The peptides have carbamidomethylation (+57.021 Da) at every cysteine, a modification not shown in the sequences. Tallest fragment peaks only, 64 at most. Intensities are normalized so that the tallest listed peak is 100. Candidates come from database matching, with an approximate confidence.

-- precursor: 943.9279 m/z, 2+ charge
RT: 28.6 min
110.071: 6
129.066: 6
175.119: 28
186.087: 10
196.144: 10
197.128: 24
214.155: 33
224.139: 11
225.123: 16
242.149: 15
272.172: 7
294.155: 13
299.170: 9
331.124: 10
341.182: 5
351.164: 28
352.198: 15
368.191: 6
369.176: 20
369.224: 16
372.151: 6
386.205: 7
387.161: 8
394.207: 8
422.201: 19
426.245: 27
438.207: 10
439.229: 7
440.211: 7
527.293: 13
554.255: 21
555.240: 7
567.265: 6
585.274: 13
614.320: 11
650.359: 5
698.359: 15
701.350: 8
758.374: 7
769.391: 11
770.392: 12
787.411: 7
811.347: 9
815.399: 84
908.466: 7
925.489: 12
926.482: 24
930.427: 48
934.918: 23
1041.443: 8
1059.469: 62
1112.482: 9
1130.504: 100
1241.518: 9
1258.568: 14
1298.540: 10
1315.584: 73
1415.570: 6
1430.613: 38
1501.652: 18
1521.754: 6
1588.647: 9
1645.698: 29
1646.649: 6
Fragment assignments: 175.119 y1 +R, 272.172 y2 +P, 369.224 y3 +P, 426.245 y4 +G, 527.293 y5 +T, 614.320 y6 +S, 701.350 y7 +S, 758.374 y8 +G, 815.399 y9 +G, 930.427 y10 +D, 1059.469 y11 +E, 1130.504 y12 +A, 1258.568 y13 +Q, 1315.584 y14 +G, 1430.613 y15 +N(deam), 1501.652 y16 +A, 1645.698 y18 +GS, 242.149 b2 +QL, 299.170 b3 +G, 386.205 b4 +S, 352.198 y3-NH3, 224.139 b2-H2O, 225.123 b2-NH3, 368.191 b4-H2O, 369.176 b4-NH3, 439.229 b5-H2O, 440.211 b5-NH3, 554.255 b6-H2O, 555.240 b6-NH3, 214.155 a2, 934.918 parent-H2O^2+, 186.087 int(GQ), 331.124 int(GSAN(deam)), 372.151 int(AN(deam)GQ)
Proposed peptide: QLGSAN(deam)GQAEDGGSSTGPPR, probability 0.99
Elemental formula: C74H119N25O33
Mass error: +0.5 ppm
Backbone bonds with an ion: 18 of 19
Protein match: Rho guanine nucleotide exchange factor 18 (ARHGEF18, Q6ZSZ5)
Position in protein: 889-908
Taxon: Homo sapiens
Measured neutral mass: 1885.841 Da
Order not shown by the fragments: Q1-L2

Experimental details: Sample source (organism): Homo sapiens. Experimental condition: clinical group: histologically normal; time: adult; material: B cells; extract: basic reversed-phase peptide fractionation; method: basic reversed-phase fractionation, LTQ Orbitrap Elite; fraction: 11. The protein sample was treated with trypsin for digestion. The data were collected using HCD fragmentation.